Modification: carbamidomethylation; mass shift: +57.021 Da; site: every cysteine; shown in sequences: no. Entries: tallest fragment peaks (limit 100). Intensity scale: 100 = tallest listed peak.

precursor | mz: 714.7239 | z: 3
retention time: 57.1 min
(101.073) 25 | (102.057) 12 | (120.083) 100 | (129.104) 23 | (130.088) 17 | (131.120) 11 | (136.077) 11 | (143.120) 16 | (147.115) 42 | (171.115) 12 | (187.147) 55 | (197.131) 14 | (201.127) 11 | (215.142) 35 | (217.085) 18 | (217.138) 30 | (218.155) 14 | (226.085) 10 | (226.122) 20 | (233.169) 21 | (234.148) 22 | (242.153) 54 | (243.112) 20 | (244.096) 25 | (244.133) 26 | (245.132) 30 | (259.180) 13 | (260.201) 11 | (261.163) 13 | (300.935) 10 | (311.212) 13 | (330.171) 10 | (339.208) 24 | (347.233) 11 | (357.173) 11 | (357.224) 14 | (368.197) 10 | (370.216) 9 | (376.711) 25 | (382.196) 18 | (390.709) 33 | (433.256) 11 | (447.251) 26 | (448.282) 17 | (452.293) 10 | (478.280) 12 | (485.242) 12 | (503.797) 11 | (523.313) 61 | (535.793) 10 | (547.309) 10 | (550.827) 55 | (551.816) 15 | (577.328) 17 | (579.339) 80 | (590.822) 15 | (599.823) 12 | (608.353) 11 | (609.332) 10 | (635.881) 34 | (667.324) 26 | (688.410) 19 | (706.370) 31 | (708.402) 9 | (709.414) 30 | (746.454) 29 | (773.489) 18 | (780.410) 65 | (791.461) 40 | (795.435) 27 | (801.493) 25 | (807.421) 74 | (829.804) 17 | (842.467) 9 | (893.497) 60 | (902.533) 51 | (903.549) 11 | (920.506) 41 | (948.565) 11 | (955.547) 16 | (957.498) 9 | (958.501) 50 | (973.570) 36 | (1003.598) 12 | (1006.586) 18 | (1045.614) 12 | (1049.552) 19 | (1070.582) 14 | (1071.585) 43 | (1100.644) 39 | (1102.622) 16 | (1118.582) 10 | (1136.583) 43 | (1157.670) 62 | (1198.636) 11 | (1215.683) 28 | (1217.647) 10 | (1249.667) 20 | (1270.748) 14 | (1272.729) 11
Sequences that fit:
1) SLHSQNILLSELTEETLSK, probability 50%
2) SLHSQNLLLSELTEETLSK, probability 50%
Measured neutral mass: 2141.150 Da
Assignments for the leading candidate: {"immonium Q": 101.073, "immonium E": 102.057, "y1-H2O": 129.104, "y1-NH3": 130.088, "y1": 147.115, "b2": 201.127, "y2": 234.148, "int(LSE)": 330.171, "y3": 347.233, "b7-NH3(2+)": 382.196, "b7(2+)": 390.709, "b8(2+)": 447.251, "y4": 448.282, "b9(2+)": 503.797, "b10(2+)": 547.309, "y5": 577.328, "b6": 667.324, "y6": 706.370, "b7": 780.410, "y7": 807.421, "b8": 893.497, "y8": 920.506, "b9": 1006.586, "y9": 1049.552, "y10-H2O": 1118.582, "y10": 1136.583, "y11": 1249.667}
Further peaks fit a co-eluting peptide: AATILYSSFDVIK (2+), giving b3 244.133, y2 260.201, y6 708.402, y7 795.435, y8 958.501, y9 1071.585

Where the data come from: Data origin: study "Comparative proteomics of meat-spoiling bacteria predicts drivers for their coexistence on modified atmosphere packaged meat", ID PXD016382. Recorded for this sample: material: bacterial cells; medium: meat simulation medium; time: exponential growth phase. Peptides were generated by digestion with trypsin. Instrument and fragmentation method: Q Exactive HF-X, HCD.